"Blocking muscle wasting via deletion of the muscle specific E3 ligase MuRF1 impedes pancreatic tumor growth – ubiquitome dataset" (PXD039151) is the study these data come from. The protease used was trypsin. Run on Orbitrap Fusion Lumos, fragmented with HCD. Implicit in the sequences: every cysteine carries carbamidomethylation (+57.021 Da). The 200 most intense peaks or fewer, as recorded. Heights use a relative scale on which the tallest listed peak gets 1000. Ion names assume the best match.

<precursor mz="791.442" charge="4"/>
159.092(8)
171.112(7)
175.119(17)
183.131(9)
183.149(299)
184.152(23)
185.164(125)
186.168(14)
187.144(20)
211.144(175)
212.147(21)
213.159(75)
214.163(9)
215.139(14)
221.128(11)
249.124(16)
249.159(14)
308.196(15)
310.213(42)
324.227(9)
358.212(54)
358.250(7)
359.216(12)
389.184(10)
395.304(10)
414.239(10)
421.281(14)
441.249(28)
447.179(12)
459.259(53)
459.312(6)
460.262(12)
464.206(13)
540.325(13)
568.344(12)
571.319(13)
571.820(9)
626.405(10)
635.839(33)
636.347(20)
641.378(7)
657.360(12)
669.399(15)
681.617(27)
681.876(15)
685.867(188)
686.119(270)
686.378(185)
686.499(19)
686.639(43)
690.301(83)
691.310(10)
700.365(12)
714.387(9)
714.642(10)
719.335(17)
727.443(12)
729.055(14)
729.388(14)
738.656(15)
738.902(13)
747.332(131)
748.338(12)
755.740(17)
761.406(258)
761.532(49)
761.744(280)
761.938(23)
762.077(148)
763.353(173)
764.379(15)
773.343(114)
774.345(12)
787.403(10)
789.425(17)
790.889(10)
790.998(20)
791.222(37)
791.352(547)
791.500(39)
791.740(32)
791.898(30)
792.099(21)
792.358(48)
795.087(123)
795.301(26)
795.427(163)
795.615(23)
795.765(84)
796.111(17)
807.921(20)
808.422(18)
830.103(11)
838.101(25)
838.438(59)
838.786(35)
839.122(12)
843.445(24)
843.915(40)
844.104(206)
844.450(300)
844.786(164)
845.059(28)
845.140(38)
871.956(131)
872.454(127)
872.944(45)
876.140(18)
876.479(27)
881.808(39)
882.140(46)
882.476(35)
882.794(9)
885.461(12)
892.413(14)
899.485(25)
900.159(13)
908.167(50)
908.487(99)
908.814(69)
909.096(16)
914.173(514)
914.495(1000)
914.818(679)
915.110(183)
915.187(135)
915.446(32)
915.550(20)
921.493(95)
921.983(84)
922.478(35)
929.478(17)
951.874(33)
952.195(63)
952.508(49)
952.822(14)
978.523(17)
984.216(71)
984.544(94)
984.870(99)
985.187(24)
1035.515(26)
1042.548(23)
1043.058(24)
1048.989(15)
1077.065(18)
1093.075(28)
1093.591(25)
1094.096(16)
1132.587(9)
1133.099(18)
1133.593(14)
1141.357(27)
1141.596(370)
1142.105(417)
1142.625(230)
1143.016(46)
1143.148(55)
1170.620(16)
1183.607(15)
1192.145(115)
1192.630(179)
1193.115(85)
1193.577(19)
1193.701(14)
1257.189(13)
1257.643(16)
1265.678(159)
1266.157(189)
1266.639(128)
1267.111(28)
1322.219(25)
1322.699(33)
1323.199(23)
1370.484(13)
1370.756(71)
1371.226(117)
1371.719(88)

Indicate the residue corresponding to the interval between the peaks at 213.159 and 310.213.
Gap: 97.054 | Match: proline (P) | Residue mass: 97.053

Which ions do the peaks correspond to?
175.119 y1+
626.405 y5+
727.443 y6+
571.319 y9++
635.839 y10++
700.365 y11++
807.921 y13++
843.445 y14++
871.956 y15++
921.493 y16++
1042.548 y17++
1093.075 y18++
729.055 y18+++
1141.596 y19++
761.406 y19+++
1192.145 y20++
795.087 y20+++
1265.678 y21++
844.104 y21+++
1322.219 y22++
881.808 y22+++
1370.756 y23++
914.173 y23+++
984.216 y25+++
213.159 b2+
310.213 b3+
1132.587 y19-H2O++
1133.099 y19-NH3++
1183.607 y20-NH3++
185.164 a2+
308.196 int PLP
324.227 int LPL
358.212 int PIF
421.281 int LPLP
459.259 int PIFT
657.360 int PIFTPT
669.399 int PLPIFT
186.168 a2+ 13C
214.163 b2+ 13C
359.216 int PIF 13C
460.262 int PIFT 13C
571.820 y9++ 13C
636.347 y10++ 13C
729.388 y18+++ 13C
761.744 y19+++ 13C
762.077 y19+++ 13C2
795.427 y20+++ 13C
795.765 y20+++ 13C2
808.422 y13++ 13C
872.454 y15++ 13C
882.140 y22+++ 13C
882.476 y22+++ 13C2
984.544 y25+++ 13C
984.870 y25+++ 13C2
1043.058 y17++ 13C
1133.593 y19-NH3++ 13C
1142.105 y19++ 13C

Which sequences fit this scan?
VLPLPIFTPTK[+114.0429]VGASKEEREETPIQLR [0.99]

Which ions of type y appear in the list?
y1, y5, y6, y9, y10, y11, y13, y14, y15, y16, y17, y18, y19, y20, y21, y22, y23 and y25.